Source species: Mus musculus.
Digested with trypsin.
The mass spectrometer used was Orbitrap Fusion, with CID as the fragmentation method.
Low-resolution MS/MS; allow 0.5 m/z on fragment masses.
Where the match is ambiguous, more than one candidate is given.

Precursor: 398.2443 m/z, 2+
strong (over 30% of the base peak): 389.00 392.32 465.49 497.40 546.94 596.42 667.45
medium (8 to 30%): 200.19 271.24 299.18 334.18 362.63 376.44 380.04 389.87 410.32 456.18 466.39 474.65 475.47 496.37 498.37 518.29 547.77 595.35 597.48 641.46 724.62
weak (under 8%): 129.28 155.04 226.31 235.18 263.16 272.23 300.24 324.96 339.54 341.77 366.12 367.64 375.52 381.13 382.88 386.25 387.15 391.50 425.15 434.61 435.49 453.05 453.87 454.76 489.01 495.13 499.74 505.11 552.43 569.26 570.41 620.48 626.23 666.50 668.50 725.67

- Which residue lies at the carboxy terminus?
  Lysine (K)

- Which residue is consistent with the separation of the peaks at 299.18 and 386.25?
  Here the gap is 87.07, a match for serine (S) with its residue mass of 87.03.

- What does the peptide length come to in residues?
  Peptide length = 9 residues.

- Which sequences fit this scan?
  AGAVSALAK(+8), near certain

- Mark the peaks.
  y5+ (497.40), y6+ (596.42), y7+ (667.45), parent-H2O++ (389.00), b4+ (299.18), a4+ (271.24), y8+ (724.62), b3+ (200.19), y7++ (334.18), y4+ (410.32), y6+ 13C (597.48), y5+ 13C (498.37), b8+ (641.46), y7+ 13C (668.50), b7+ (570.41), b5+ (386.25), y8+ 13C (725.67), y2+ (226.31), b7-H2O+ (552.43)

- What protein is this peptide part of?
  Coatomer subunit gamma-1 (Copg1, Q9QZE5), residues 489 to 497.

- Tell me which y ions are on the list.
  y2, y4, y5, y6, y7 and y8.

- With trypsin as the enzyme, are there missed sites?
  None.

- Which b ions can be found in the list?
  b3, b4, b5, b7 and b8.